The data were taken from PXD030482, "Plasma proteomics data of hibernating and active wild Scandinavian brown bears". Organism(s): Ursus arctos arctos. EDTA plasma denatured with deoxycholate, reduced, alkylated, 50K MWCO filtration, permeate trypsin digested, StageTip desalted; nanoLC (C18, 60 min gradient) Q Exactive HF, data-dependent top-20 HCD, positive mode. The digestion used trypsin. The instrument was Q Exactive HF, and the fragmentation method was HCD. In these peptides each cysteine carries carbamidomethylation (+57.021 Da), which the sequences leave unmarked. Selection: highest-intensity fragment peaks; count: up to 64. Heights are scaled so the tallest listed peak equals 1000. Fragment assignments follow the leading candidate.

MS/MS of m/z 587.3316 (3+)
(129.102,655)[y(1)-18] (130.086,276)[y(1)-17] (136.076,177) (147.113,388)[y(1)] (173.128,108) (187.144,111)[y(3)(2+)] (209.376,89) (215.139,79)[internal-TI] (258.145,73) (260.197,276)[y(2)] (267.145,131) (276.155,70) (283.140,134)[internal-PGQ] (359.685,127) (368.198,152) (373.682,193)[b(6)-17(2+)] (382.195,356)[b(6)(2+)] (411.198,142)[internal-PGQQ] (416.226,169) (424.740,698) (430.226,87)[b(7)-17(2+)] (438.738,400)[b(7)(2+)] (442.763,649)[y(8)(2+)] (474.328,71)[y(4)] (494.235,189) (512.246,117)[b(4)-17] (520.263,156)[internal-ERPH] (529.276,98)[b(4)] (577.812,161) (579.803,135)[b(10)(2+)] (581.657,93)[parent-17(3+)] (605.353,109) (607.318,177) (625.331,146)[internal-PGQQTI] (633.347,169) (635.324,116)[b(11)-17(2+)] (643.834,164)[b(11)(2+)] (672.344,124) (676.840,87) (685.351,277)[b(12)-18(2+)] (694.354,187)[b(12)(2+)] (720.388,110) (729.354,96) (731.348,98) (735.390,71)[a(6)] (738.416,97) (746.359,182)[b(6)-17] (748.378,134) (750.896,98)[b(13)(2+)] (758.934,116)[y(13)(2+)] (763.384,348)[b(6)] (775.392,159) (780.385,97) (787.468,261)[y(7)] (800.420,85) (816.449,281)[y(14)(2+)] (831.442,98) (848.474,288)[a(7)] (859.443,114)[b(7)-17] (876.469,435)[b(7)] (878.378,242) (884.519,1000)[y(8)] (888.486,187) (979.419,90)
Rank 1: KDERPHLPGQQTILK [confident]
Modifications: none
Mass error: -0.6 ppm
Explained intensity: 66%
Precursor neutral mass: 1758.973 Da
Stretches of unproven order: E3-R4, P5-H6, G9-Q10